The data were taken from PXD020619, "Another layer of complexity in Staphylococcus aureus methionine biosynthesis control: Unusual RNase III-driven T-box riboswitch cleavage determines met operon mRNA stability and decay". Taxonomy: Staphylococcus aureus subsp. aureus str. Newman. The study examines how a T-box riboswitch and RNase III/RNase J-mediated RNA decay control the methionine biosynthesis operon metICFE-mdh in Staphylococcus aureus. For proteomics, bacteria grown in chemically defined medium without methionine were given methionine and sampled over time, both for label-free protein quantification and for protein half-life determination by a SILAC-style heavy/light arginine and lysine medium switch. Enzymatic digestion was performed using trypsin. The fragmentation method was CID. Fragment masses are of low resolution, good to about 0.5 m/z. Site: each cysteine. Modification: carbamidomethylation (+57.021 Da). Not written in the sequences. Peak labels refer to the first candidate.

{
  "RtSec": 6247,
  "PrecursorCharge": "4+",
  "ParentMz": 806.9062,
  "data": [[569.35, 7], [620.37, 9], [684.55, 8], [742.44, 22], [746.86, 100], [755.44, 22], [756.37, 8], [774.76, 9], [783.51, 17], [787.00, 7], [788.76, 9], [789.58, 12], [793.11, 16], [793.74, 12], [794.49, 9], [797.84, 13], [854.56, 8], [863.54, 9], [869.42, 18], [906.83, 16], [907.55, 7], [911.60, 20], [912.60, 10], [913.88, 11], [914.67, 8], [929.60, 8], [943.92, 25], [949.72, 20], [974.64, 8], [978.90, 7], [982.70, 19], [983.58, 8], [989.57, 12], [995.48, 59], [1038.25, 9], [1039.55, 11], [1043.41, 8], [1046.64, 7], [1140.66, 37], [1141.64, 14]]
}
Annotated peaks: y6+ = 783.51, y11++ = 684.55, y15++ = 913.88, y16++ +H = 982.70, y17++ +Q = 1046.64, y24+++ = 949.72, y25+++ +H = 995.48, b16++ = 929.60, b17++ +V = 978.90, b18++ +E = 1043.41, y14-H2O++ = 854.56, y5+ or b5+ = 620.37, y22+++ or b22+++ = 869.42
Match: LQHQLIDATLQHTDNEVEEQVYHLNAR[Label:13C(6)15N(4)] (99%)
Molecular formula: C132[13C]6H216N38[15N]4O47 | Mass error: +2.2 ppm | Intensity explained: 31% | Protein match: Dynamin N-terminal domain-containing protein (NWMN_1351, A0A0H3KGG7) | Order taken from the database: L1-Q2, Q4-L10, T13-E16, E19-V21, Y22-R27